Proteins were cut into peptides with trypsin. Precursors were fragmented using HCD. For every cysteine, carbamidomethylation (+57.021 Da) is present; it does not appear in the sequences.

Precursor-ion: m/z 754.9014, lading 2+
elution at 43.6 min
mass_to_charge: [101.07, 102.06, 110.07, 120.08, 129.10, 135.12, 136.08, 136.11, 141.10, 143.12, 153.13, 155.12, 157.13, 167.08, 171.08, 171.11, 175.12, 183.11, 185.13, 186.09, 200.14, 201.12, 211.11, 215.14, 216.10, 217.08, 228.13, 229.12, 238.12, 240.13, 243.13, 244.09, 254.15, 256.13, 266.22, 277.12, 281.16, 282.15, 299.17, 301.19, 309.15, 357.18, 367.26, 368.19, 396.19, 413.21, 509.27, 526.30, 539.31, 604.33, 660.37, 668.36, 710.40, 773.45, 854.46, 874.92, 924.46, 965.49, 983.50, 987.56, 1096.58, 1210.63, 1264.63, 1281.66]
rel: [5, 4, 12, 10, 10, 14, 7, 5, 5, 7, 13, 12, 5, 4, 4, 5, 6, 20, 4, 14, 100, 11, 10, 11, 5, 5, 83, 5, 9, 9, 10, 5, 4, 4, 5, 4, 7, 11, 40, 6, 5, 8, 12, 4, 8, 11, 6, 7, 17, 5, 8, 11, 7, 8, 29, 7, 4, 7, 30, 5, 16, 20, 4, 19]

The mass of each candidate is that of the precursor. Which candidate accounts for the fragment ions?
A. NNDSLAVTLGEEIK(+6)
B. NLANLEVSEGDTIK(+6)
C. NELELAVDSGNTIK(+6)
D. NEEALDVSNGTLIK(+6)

B, peptide NLANLEVSEGDTIK(+6).

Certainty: almost certain, 99%
Peak assignments: 102.06 imm E | 135.12 y1-H2O | 136.11 y1-NH3 | 153.13 y1 | 157.13 int(LA-CO) | 185.13 int(LA) | 186.09 int(AN) | 200.14 a2 | 201.12 int(EV-CO) | 211.11 b2-NH3 | 215.14 int(TI) | 217.08 int(SE) | 228.13 b2 | 229.12 int(EV) | 243.13 int(LE) | 266.22 y2 | 281.16 b3-H2O | 282.15 b3-NH3 | 299.17 b3 | 357.18 int(NLE) | 367.26 y3 | 396.19 b4-NH3 | 413.21 b4 | 509.27 b5-NH3 | 526.30 b5 | 539.31 y5 | 668.36 y6 | 854.46 y8 | 965.49 y9-H2O | 983.50 y9 | 1096.58 y10 | 1210.63 y11 | 1264.63 y12-NH3 | 1281.66 y12